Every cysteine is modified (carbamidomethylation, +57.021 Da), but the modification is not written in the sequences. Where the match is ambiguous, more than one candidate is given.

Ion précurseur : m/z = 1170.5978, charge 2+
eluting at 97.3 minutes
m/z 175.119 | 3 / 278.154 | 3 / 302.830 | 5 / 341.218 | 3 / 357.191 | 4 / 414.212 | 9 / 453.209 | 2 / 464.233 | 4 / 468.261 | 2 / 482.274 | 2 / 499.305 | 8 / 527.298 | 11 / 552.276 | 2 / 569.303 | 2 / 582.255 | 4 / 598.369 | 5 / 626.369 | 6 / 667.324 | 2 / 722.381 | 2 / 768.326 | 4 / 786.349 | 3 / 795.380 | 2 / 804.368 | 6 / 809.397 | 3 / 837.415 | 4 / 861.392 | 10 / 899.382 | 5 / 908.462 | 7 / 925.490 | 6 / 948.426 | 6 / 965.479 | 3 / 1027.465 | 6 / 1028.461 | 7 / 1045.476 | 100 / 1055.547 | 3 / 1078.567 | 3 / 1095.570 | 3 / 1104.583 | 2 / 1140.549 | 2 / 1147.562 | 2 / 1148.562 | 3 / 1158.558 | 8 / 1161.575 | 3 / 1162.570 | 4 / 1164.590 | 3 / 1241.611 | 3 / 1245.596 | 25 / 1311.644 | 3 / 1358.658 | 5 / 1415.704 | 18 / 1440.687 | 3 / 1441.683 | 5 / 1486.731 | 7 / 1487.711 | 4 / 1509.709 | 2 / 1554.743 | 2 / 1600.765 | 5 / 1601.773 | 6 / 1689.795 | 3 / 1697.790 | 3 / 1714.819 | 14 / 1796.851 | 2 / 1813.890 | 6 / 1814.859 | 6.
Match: GLWGLVNNAGISIPSGPNEWMK, probability 0.99
Modifications: none | Molecular formula: C106H162N28O30S | Calculated mass: 2339.1732 Da | Error: +3.3 ppm | Matched intensity: 78% | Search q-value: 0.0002 | Measured neutral mass: 2339.181 Da
Fragment matches:
y_2: 278.154
b_3: 357.191
b_4: 414.212
int PSGPN: 453.209
y_3: 464.233
a_5: 499.305
b_5: 527.298
int PSGPNE: 582.255
a_6: 598.369
b_6: 626.369
y_6-H2O: 786.349
y_6: 804.368
b_8-NH3: 837.415
y_7: 861.392
b_9-NH3: 908.462
b_9: 925.490
y_8: 948.426
b_10-NH3: 965.479
y_9-H2O: 1027.465
y_9-NH3: 1028.461
y_9: 1045.476
b_11-NH3: 1078.567
y_10-H2O: 1140.549
y_10: 1158.558
prec-H2O 2+: 1161.575
y_11: 1245.596
y_12: 1358.658
y_13: 1415.704
y_14: 1486.731
y_15: 1600.765
y_15 isotope: 1601.773
y_16-NH3: 1697.790
y_16: 1714.819
y_17-NH3: 1796.851
y_17: 1813.890

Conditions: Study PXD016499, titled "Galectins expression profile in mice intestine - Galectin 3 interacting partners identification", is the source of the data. The biological material was derived from Mus musculus. Recorded for this sample: strain: C57BL/6; material: jejunum enterocytes. The enzyme used for digestion was trypsin. The fragments were produced by HCD.